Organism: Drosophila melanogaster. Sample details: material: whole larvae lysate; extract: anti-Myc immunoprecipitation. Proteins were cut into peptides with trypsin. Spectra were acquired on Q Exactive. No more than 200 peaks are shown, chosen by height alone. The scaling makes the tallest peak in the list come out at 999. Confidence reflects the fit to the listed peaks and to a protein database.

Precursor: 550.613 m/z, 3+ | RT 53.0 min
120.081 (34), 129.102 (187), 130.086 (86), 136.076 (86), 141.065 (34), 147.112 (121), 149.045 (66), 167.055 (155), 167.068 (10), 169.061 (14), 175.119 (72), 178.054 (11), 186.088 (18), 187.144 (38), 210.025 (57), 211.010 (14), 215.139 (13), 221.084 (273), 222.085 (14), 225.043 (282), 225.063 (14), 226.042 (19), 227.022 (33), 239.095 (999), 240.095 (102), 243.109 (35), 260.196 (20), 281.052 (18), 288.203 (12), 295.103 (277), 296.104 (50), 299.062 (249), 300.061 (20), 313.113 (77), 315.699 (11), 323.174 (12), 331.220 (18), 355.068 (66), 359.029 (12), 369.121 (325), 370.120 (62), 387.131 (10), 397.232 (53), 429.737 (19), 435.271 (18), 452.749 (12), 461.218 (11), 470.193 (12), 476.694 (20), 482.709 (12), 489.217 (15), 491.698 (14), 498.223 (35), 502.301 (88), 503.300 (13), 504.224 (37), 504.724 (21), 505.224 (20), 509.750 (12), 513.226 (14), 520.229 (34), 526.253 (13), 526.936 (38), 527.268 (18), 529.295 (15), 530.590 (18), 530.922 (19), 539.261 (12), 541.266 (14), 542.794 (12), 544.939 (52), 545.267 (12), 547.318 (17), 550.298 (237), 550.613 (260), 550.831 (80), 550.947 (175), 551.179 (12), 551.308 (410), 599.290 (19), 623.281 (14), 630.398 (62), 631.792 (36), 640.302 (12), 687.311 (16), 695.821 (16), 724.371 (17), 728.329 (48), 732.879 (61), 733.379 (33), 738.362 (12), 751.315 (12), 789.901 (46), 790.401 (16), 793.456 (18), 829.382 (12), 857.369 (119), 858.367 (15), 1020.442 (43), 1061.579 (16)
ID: ANQREEEYKNQIK - near certain, 99%
Modified residues: none | Molecular formula: C69H112N22O25 | Monoisotopic mass: 1648.8169 Da | Matched intensity: 28% | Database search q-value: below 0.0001 | Measured neutral mass: 1648.817 Da | Residues the ladder does not order: Q3-E5
Fragment assignments:
  129.10 y1-H2O
  130.09 y1-NH3
  136.08 immonium Y
  147.11 y1
  169.06 b2-NH3
  186.09 b2
  260.20 y2
  315.70 y5²⁺
  397.23 y6²⁺
  452.75 y7-H2O²⁺
  502.30 y4
  503.30 y4 iso1
  526.94 y12³⁺
  527.27 y12³⁺ iso1
  544.94 precursor-NH3³⁺
  550.61 precursor³⁺
  550.95 precursor³⁺ iso1
  599.29 b5
  623.28 b10-NH3²⁺
  630.40 y5
  631.79 b10²⁺
  687.31 b11-NH3²⁺
  695.82 b11²⁺
  724.37 y11-NH3²⁺
  728.33 b6
  732.88 y11²⁺
  733.38 y11²⁺ iso1
  789.90 y12²⁺
  790.40 y12²⁺ iso1
  793.46 y6
  829.38 a7
  857.37 b7
  858.37 b7 iso1
  1020.44 b8